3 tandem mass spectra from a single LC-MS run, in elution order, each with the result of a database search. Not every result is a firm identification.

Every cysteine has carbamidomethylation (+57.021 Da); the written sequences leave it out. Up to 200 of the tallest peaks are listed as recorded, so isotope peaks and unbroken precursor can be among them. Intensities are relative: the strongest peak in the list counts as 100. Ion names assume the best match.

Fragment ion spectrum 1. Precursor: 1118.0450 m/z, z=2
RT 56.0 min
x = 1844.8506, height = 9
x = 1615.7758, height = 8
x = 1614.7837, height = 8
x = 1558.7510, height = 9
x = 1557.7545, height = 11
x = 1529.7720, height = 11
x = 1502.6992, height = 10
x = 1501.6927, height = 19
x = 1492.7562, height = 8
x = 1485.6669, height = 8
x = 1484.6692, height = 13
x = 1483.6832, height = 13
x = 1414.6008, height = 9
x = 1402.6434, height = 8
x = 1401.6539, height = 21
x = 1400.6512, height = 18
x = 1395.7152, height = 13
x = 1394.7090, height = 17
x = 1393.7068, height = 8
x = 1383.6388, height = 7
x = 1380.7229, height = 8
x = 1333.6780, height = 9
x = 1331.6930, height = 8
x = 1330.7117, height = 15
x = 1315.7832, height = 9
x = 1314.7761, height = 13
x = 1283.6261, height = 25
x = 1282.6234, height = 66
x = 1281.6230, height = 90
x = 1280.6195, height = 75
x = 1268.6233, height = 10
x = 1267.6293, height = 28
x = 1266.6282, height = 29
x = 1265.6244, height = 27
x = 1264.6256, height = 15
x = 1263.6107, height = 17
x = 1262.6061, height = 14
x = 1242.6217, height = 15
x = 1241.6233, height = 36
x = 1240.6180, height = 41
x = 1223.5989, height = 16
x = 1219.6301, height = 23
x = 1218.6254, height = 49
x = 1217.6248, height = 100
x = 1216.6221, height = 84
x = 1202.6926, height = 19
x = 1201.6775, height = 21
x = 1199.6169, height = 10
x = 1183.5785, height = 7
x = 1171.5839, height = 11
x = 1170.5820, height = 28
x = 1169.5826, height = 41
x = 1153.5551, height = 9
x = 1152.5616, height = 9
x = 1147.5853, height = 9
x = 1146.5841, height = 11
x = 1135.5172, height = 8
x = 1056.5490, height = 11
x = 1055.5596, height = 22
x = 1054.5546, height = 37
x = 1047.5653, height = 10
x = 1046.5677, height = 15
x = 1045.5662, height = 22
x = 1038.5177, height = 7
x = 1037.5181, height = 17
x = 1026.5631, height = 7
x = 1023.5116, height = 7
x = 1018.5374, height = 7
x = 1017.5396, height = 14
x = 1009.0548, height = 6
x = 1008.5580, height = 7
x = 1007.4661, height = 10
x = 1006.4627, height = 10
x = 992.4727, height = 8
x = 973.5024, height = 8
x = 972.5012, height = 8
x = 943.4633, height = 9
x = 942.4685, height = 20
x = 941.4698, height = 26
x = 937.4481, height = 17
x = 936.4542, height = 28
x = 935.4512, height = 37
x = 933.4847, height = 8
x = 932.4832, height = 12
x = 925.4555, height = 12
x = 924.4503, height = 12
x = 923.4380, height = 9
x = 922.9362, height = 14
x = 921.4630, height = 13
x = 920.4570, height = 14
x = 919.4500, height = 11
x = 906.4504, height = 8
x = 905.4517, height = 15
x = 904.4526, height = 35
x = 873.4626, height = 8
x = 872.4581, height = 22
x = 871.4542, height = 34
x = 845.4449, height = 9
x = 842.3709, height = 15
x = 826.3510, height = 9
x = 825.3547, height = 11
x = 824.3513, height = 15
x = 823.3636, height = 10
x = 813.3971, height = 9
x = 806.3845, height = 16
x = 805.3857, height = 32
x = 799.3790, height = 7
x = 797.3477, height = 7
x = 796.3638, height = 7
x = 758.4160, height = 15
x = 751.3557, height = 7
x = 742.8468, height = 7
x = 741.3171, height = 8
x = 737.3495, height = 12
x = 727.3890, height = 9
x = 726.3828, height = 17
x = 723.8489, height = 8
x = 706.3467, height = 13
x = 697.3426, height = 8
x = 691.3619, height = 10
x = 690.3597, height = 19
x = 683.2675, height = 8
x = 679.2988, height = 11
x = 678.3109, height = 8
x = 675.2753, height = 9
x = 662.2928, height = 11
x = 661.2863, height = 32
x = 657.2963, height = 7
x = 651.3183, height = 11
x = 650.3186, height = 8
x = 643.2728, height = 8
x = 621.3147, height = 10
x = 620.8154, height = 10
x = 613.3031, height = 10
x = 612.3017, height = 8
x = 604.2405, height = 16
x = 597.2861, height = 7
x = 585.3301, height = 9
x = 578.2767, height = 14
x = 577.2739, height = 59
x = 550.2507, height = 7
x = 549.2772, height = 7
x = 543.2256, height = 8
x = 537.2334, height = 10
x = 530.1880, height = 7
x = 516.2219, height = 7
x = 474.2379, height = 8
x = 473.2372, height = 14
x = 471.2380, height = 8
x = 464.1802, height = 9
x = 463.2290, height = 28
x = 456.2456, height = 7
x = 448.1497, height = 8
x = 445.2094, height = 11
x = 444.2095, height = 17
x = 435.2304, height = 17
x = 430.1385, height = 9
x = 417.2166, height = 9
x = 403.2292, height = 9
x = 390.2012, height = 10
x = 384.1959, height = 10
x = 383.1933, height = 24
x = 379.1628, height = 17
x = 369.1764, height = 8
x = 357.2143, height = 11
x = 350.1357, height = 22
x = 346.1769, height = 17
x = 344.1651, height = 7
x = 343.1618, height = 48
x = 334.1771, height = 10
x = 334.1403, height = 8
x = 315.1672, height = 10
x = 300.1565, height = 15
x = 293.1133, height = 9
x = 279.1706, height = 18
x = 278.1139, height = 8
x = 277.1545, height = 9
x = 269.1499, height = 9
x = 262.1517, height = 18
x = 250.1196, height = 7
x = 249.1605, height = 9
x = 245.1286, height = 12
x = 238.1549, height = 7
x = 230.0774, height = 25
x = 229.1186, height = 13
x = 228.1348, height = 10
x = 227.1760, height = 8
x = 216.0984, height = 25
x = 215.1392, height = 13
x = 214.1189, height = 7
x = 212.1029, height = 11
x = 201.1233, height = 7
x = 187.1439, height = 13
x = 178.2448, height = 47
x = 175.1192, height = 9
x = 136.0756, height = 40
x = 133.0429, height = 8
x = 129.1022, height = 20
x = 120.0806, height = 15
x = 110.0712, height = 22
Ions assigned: 120.0806 immonium F; 133.0429 immonium C(cam); 279.1706 y2; 357.2143 b3; 585.3301 b5; 612.3017 b11-NH3^2+; 620.8154 b11^2+; 621.3147 b11^2+ iso1; 751.3557 b13^2+; 799.3790 b14-NH3^2+; 924.4503 b8-NH3; 925.4555 b8-NH3 iso1; 941.4698 b8; 942.4685 b8 iso1; 943.4633 b8 iso2; 1026.5631 a9; 1037.5181 b9-NH3; 1038.5177 b9-NH3 iso1; 1054.5546 b9; 1055.5596 b9 iso1; 1152.5616 b10-NH3; 1153.5551 b10-NH3 iso1; 1169.5826 b10; 1170.5820 b10 iso1; 1171.5839 b10 iso2; 1223.5989 b11-NH3; 1240.6180 b11; 1241.6233 b11 iso1; 1242.6217 b11 iso2; 1400.6512 b12; 1401.6539 b12 iso1; 1483.6832 b13-H2O; 1484.6692 b13-NH3; 1485.6669 b13-NH3 iso1; 1501.6927 b13; 1502.6992 b13 iso1; 1614.7837 b14; 1615.7758 b14 iso1
Match: KLDLDNNQLDACTINDILF - very likely

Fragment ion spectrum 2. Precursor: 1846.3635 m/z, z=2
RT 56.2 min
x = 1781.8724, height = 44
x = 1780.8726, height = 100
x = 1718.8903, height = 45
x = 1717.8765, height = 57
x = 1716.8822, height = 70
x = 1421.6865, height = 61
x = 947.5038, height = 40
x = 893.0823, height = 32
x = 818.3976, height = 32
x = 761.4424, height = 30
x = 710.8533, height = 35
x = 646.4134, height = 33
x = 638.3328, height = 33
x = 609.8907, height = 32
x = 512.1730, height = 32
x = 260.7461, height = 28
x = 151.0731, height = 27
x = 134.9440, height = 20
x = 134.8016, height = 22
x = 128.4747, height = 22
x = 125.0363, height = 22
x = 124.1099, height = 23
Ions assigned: 646.4134 y6; 761.4424 y7; 947.5038 y9; 1421.6865 y13; 1716.8822 y16-CH4SO; 1717.8765 y16-CH4SO iso1; 1718.8903 y16-CH4SO iso2; 1780.8726 y16; 1781.8724 y16 iso1
Match: MAQESGYAFVLN[Deamidated]ADNNALPYVNNM[Oxidation]VGEDITTALK selected as M+1 - long shot; or MAQESGYAFVLNADNN[Deamidated]ALPYVNNM[Oxidation]VGEDITTALK selected as M+1 - long shot; or MAQESGYAFVLNADN[Deamidated]NALPYVNNM[Oxidation]VGEDITTALK selected as M+1 - long shot

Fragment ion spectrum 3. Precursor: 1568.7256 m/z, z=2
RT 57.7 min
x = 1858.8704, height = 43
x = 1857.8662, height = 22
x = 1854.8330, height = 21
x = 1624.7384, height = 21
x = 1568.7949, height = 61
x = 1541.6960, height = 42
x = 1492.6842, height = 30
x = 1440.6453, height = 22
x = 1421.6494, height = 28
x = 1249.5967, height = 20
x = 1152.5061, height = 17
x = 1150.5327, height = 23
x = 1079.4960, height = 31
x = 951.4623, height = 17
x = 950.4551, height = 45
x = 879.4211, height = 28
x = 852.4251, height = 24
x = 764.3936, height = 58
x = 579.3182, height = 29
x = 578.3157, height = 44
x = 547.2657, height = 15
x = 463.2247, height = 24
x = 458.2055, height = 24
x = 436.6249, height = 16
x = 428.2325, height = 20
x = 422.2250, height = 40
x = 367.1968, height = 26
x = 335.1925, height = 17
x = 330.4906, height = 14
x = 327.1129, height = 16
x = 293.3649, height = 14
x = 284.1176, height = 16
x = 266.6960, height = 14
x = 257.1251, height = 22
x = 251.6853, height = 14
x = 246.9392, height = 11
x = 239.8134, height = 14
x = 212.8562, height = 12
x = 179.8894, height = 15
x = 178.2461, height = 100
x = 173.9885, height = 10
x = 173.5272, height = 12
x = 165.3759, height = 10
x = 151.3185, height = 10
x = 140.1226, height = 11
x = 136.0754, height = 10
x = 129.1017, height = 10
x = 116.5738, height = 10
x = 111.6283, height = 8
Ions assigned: 129.1017 y1-H2O; 136.0754 immonium Y; 335.1925 y3; 422.2250 y4; 428.2325 b3; 458.2055 int DWGV; 578.3157 y6; 579.3182 y6 iso1; 764.3936 y7; 879.4211 y8; 950.4551 y9; 951.4623 y9 iso1; 1079.4960 y10; 1150.5327 y11; 1249.5967 y12; 1421.6494 y14; 1492.6842 y15
Match: WLQQYGETIYETMAGDVAEADWGVSTSK selected as M+1 - very likely

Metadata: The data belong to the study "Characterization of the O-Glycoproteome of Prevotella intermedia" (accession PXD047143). organism=Prevotella intermedia ATCC 25611 = DSM 20706. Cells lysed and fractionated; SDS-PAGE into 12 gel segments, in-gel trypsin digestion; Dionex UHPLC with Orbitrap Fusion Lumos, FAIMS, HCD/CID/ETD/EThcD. The sample: strain: ATCC 25611. Proteolysis: trypsin. The instrument was Orbitrap Fusion Lumos.